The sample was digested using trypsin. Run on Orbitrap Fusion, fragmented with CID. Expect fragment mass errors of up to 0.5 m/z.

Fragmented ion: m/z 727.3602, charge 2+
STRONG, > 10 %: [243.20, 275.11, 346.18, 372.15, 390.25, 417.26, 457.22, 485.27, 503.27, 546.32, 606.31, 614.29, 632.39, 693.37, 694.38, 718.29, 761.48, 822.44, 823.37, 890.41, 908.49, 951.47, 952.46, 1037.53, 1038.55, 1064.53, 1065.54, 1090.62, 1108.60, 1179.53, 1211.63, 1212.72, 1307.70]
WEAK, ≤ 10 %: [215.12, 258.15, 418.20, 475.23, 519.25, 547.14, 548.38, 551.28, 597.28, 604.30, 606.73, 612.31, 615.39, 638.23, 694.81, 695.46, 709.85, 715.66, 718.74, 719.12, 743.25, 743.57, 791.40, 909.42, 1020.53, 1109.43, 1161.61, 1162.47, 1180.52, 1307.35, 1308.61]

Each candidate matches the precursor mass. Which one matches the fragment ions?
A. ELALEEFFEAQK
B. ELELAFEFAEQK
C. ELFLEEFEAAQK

Candidate C. How many b and y ions does each candidate match? 9 for A, 9 for B and 20 for C.

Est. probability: 99%
Identified fragments:
- a2, 215.12
- b2, 243.20
- y2-NH3, 258.15
- y2, 275.11
- y3, 346.18
- b3-H2O, 372.15
- b3, 390.25
- y4, 417.26
- y4 iso1, 418.20
- a4, 475.23
- b4-H2O, 485.27
- b4, 503.27
- y5, 546.32
- y5 iso1, 547.14
- a5, 604.30
- y10^2+, 606.31
- b5-H2O, 614.29
- b5-H2O iso1, 615.39
- b5, 632.39
- y6, 693.37
- y6 iso1, 694.38
- p-H2O^2+, 718.29
- b6, 761.48
- y7, 822.44
- y7 iso1, 823.37
- b7-H2O, 890.41
- b7, 908.49
- b7 iso1, 909.42
- y8, 951.47
- y8 iso1, 952.46
- b8-NH3, 1020.53
- b8, 1037.53
- b8 iso1, 1038.55
- y9, 1064.53
- y9 iso1, 1065.54
- b9-H2O, 1090.62
- b9, 1108.60
- b9 iso1, 1109.43
- b10-H2O, 1161.61
- b10, 1179.53
- b10 iso1, 1180.52
- y10, 1211.63
- y10 iso1, 1212.72
- b11, 1307.70
- b11 iso1, 1308.61